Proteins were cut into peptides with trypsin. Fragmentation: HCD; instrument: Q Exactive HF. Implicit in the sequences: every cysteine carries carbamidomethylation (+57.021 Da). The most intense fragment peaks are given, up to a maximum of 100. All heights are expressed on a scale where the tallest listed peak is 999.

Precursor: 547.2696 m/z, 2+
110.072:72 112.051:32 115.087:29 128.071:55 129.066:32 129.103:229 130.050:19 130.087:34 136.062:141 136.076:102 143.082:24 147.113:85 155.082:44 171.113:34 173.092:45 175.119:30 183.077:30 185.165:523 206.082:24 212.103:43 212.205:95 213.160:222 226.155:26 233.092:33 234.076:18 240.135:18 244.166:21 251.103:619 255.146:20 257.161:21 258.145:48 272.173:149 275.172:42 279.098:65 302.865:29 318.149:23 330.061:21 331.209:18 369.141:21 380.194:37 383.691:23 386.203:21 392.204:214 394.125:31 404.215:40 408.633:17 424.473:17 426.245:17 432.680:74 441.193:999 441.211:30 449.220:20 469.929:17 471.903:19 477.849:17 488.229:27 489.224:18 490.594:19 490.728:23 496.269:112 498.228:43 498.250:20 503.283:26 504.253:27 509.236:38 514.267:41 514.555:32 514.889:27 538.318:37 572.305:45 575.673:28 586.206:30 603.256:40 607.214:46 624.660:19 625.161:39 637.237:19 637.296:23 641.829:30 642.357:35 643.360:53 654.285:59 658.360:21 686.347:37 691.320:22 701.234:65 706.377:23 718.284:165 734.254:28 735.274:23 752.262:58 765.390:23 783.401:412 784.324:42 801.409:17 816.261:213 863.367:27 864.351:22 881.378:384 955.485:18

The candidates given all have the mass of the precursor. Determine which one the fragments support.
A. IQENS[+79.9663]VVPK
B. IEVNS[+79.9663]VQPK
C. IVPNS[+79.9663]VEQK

IVPNS[+79.9663]VEQK, candidate C.

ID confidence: high
Fragment assignments: 129.103 y1-H2O, 130.087 y1-NH3, 147.113 y1, 185.165 a2, 212.103 internal PN, 213.160 b2, 257.161 y2-H2O, 258.145 y2-NH3, 275.172 y2, 386.203 y3-H2O, 392.204 y7-H3PO4++, 404.215 y3, 432.680 y7-NH3++, 441.193 y7++, 490.728 y8++, 503.283 y4, 572.305 y5-H3PO4, 607.214 internal PNS[+79.9663]VE, 686.347 y6-H3PO4, 735.274 internal PNS[+79.9663]VEQ, 783.401 y7-H3PO4, 784.324 y6, 863.367 y7-H2O, 864.351 y7-NH3, 881.378 y7